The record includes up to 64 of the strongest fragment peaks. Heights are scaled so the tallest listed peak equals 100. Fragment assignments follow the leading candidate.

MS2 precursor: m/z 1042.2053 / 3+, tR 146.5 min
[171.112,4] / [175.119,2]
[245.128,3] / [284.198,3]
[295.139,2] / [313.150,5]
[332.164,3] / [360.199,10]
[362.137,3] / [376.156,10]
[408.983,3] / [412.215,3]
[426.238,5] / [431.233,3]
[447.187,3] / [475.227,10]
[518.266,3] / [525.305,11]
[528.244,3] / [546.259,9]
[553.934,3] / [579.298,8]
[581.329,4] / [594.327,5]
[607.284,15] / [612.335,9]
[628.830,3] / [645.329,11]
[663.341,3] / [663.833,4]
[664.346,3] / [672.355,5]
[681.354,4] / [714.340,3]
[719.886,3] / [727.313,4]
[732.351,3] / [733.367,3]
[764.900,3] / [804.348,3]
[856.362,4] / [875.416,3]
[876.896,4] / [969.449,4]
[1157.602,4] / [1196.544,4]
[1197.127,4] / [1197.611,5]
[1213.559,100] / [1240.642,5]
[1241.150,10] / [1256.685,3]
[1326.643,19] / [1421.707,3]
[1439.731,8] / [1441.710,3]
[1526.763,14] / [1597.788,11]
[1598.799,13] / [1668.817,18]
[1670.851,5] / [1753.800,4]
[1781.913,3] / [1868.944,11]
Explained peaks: [(171.11, "b2"), (175.12, "y1"), (245.13, "internal-PF"), (284.20, "b3"), (295.14, "internal-PSQ-18"), (313.15, "internal-PSQ"), (332.16, "internal-ALM(ox)"), (360.20, "y3"), (362.14, "internal-M(ox)DV"), (376.16, "internal-LM(ox)D"), (426.24, "internal-PSQL"), (431.23, "b4"), (475.23, "y4"), (518.27, "a5"), (525.31, "internal-PSQLV"), (528.24, "b5-18"), (546.26, "b5"), (581.33, "b6-64"), (607.28, "y10^2"), (612.34, "internal-PSQLVS"), (645.33, "b6"), (663.83, "y11^2"), (714.34, "b7-18"), (727.31, "y6"), (732.35, "b7"), (856.36, "y7"), (969.45, "y8"), (1157.60, "b11"), (1196.54, "y10-17"), (1197.13, "y22^2"), (1213.56, "y10"), (1240.64, "y23^2"), (1241.15, "y23^2 iso1"), (1326.64, "y11"), (1421.71, "y12-18"), (1439.73, "y12"), (1526.76, "y13"), (1597.79, "y14"), (1598.80, "y14 iso1"), (1668.82, "y15"), (1781.91, "y16"), (1868.94, "y17")]
Best hit: VALM(ox)DVSPSQLVSIAASLIPFLEHDDANR - 0.99
Modified residues: oxidation on M4; Formula: C137H222N36O45S; Calculated monoisotopic mass: 3123.5911 Da; Explained intensity: 83%; Cleavages seen: 21 of 28; Source protein: DNA-directed RNA polymerase subunit beta (rpoB, Q6MJ09); Taxon: Bdellovibrio bacteriovorus; Measured neutral mass: 3123.594 Da

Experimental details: The proteins were cleaved with trypsin. These are HCD spectra.